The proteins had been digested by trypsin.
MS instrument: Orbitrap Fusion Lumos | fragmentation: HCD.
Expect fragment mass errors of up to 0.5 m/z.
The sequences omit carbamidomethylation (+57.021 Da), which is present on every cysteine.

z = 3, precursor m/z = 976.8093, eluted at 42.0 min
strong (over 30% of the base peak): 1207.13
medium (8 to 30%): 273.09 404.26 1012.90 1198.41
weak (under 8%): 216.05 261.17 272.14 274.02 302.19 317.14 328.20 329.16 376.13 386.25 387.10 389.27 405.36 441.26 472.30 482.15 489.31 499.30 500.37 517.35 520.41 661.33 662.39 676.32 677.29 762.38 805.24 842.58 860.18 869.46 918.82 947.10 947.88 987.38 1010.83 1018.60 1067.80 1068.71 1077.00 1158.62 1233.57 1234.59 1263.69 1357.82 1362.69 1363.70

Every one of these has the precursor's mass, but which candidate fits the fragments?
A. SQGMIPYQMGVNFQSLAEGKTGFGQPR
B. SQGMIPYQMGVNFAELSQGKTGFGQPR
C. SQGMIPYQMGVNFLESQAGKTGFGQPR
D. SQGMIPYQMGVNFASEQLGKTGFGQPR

(C)
Matches among the b and y ions: 13 for A, 13 for B, 16 for C and 13 for D.

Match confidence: 99%
Ion assignments: b3 at 273.09 | y22-17^2 at 1198.41 | y19^2 at 1012.90 | b4 at 404.26 | y20^2 at 1077.00 | b7^2 at 389.27 | a4 at 376.13 | b5 at 517.35 | b2 at 216.05 | a5 at 489.31 | y2 at 272.14 | y10 at 1018.60 | y6 at 661.33 | y7 at 762.38 | y12 at 1233.57 | b4-18 at 386.25 | y13 at 1362.69 | y12+i at 1234.59 | b4+i at 405.36 | y13+i at 1363.70 | y6+i at 662.39